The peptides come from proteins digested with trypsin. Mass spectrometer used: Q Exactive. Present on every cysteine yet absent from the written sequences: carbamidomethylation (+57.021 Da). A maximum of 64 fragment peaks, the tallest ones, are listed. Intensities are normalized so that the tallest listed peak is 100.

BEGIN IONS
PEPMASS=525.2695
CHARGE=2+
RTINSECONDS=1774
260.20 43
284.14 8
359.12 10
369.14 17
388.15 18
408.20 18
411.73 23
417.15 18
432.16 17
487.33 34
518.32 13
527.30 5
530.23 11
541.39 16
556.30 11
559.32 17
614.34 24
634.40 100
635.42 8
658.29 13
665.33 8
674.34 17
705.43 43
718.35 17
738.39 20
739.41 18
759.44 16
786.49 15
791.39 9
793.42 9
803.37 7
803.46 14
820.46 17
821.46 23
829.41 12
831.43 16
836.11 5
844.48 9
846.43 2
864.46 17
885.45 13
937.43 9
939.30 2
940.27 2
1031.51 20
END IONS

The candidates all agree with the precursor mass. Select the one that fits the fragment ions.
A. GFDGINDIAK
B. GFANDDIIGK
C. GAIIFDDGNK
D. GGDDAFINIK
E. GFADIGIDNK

Answer: D
Matches (b and y ions) = 0 for A, 0 for B, 0 for C, 5 for D and 1 for E.

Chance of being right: 0.99
Fragment annotation: 260.20 is y2; 487.33 is y4; 634.40 is y5; 658.29 is b7-H2O; 705.43 is y6; 820.46 is y7